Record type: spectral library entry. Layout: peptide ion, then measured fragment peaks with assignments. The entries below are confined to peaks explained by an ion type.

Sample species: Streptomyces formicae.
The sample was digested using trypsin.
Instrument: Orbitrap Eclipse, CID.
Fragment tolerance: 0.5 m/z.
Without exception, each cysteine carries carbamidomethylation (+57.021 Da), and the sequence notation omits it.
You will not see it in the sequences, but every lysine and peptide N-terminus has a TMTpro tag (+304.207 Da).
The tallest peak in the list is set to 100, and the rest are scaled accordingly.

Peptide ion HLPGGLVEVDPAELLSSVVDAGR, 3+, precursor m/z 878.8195
    440.31 24 = b6 2+
    489.76 24 = b7 2+
    517.34 35 = y5
    554.30 85 = b8 2+
    603.88 49 = b9 2+
    657.74 47 = y13 2+
    661.36 100 = b10 2+
    703.44 43 = y7
    766.38 78 = b5
    790.40 76 = y8
    809.86 43 = b13 2+
    866.94 78 = b14 2+
    903.46 41 = y9
    904.48 27 = y9 isotope
    923.49 67 = b15 2+
    967.04 50 = b16 2+
    1016.48 31 = y10
    1167.13 31 = b20 2+
    1202.65 45 = b21 2+
    1313.66 78 = y13
    1314.72 66 = y13 isotope
    1321.70 37 = b10
    1428.81 30 = y14
Estimated confidence: high, 99%

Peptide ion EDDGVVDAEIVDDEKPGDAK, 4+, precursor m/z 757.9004
    396.25 21 = y5 2+
    451.33 8 = y1
    522.40 6 = y2
    612.42 17 = y6 2+
    617.77 23 = b9 2+
    637.39 7 = y3
    674.39 41 = b10 2+
    677.22 18 = y7 2+ or y4-NH3
    694.45 5 = y4
    723.85 39 = b11 2+
    734.66 11 = y8 2+
    773.47 3 = y5-H2O
    791.54 100 = y5
    792.47 62 = y5 isotope
    820.41 8 = b5
    841.43 14 = y10 2+
    891.50 10 = a6
    897.99 5 = y11 2+
    903.39 4 = b14 2+
    919.50 10 = b6
    920.50 4 = b6 isotope
    1034.48 3 = b7
    1120.04 30 = b15 2+
    1234.57 11 = b9
    1235.56 6 = b9 isotope
    1347.63 5 = b10
    1348.71 3 = b10 isotope
Estimated confidence: high, 99%

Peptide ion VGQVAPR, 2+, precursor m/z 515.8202
    158.04 3 = y1-NH3
    255.09 35 = y2-NH3
    272.14 9 = y2
    326.24 7 = y3-NH3
    376.31 9 = a1
    404.30 39 = b1
    442.23 7 = y4
    506.83 23 = prec-H2O 2+
    570.26 3 = y5
    589.34 19 = b3
    627.37 57 = y6
    628.44 5 = y6 isotope
    688.41 23 = b4
    759.47 100 = b5
    856.48 4 = b6
Estimated confidence: high, 99%